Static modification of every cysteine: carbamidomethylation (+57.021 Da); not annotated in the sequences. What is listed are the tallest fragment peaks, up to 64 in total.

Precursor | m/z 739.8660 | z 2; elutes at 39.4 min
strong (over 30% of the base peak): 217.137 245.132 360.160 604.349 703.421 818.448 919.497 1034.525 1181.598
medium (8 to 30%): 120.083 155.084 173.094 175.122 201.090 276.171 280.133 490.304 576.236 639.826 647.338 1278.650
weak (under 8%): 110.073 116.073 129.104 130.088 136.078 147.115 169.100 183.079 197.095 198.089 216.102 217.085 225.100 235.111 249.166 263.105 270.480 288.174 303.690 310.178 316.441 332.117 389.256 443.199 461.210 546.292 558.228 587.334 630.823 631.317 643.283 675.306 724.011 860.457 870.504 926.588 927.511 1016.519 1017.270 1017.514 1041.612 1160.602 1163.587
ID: Q[+0.9840]APFDTDVNTLTR [confident]
Mods: deamidation on Q1
Formula: C63H99N17O24
Precursor mass error: +8.5 ppm
Explained intensity: 89%
Protein match: Fructose-1,6-bisphosphatase 1 (FBP1, P09467)
Measured neutral mass: 1477.717 Da
Order taken from the database: Q1-A2
Annotation: 120.083 Imm-F, 169.100 internal AP, 173.094 a2+, 175.122 y1+, 183.079 b2-H2O+, 198.089 internal NT-H2O, 201.090 b2+, 216.102 internal NT, 217.085 internal DT, 217.137 internal PF-CO, 235.111 internal FD-CO, 245.132 internal PF, 263.105 internal FD, 276.171 y2+, 280.133 b3-H2O+, 360.160 internal PFD, 389.256 y3+, 461.210 internal PFDT, 490.304 y4+, 576.236 internal PFDTD, 604.349 y5+, 630.823 y11-H2O++, 631.317 y11-NH3++, 639.826 y11++, 643.283 b6-H2O+, 675.306 internal PFDTDV, 703.421 y6+, 818.448 y7+, 919.497 y8+, 1016.519 y9-H2O+, 1017.514 y9-H2O+ iso1, 1034.525 y9+, 1163.587 y10-H2O+, 1181.598 y10+, 1278.650 y11+

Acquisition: Sample from Homo sapiens. The fragmentation method was HCD.